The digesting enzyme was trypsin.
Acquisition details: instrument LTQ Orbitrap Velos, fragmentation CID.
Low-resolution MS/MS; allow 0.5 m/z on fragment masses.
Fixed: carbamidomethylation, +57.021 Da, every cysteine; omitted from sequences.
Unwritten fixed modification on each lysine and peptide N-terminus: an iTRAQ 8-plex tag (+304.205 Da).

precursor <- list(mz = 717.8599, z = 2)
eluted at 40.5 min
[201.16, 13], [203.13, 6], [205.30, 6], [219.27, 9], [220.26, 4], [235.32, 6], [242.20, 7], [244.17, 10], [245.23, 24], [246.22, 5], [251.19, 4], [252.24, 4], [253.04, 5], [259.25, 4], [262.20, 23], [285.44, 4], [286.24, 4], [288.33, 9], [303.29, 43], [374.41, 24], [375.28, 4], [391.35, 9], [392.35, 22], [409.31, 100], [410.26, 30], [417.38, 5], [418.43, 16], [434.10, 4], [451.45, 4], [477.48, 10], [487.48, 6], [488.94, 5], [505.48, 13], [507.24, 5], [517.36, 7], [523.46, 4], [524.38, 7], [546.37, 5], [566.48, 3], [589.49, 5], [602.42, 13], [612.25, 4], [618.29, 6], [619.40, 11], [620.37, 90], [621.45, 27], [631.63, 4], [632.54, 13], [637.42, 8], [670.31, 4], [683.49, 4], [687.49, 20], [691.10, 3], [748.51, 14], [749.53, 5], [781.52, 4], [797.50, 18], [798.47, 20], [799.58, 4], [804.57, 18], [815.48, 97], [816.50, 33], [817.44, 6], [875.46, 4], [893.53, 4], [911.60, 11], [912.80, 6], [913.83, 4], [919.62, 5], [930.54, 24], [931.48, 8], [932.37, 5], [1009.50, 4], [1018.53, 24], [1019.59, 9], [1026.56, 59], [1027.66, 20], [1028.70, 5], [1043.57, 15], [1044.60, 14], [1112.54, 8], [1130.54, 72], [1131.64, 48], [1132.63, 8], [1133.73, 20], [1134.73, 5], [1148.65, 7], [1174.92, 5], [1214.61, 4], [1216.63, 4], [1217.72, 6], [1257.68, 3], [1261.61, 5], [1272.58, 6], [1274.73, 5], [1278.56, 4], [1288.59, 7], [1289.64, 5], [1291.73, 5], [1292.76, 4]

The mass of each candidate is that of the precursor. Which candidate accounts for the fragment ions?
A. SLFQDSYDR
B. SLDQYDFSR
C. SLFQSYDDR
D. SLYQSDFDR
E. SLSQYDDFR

SLDQYDFSR, listed as B.

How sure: confident, 99%
Interpreted peaks:
* 409.31 = y(3)
* 815.48 = y(6)
* 620.37 = b(3)
* 1026.56 = b(6)
* 816.50 = y(6) isotope
* 410.26 = y(3) isotope
* 621.45 = b(3) isotope
* 245.23 = y(2)-NH3
* 930.54 = y(7)
* 262.20 = y(2)
* 392.35 = b(1)
* 1027.66 = b(6) isotope
* 687.49 = y(5)
* 798.47 = y(6)-NH3
* 797.50 = y(6)-H2O
* 1043.57 = y(8)
* 748.51 = b(4)
* 602.42 = b(3)-H2O
* 505.48 = b(2)
* 911.60 = b(5)
* 244.17 = y(2)-H2O
* 477.48 = a(2)
* 391.35 = y(3)-H2O
* 931.48 = y(7) isotope
* 524.38 = y(4)
* 487.48 = b(2)-H2O
* 912.80 = b(5) isotope
* 749.53 = b(4) isotope
* 893.53 = b(5)-H2O
* 1009.50 = b(6)-NH3
* 799.58 = y(6)-NH3 isotope